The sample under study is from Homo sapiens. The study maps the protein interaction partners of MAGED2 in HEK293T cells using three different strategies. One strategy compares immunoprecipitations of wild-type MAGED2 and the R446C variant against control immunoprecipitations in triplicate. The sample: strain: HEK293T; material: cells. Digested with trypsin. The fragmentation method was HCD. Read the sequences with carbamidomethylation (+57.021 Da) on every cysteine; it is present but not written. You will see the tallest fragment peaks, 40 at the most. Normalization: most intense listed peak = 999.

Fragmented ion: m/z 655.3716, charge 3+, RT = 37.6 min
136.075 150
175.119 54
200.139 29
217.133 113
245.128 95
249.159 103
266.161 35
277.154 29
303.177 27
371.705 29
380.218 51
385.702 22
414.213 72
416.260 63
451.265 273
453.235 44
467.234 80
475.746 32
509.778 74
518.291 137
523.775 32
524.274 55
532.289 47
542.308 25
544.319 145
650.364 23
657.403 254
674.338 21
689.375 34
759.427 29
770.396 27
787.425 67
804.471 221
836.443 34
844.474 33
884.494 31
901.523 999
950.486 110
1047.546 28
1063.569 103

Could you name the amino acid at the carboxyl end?
R = arginine.

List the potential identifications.
1) YLHKFFNIPFLQLQR - very high

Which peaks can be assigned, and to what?
y(7) = 901.523; y(7)++ = 451.265; y(5) = 657.403; y(6) = 804.471; Y immonium = 136.075; y(4) = 544.319; int PF-CO = 217.133; b(7) = 950.486; a(2) = 249.159; b(8) = 1063.569; int PF = 245.128; b(7)-NH3++ = 467.234; b(3) = 414.213; y(3) = 416.260; y(1) = 175.119; b(8)++ = 532.289; int HK = 266.161; b(5) = 689.375; b(6) = 836.443; y(13)++ = 844.474; b(7)++ = 475.746; b(8)-NH3++ = 523.775; y(7)-NH3 = 884.494; b(2) = 277.154; y(2) = 303.177; b(4) = 542.308

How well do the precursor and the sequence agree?
Against the calculated m/z of 655.3684, the error is +5.0 ppm.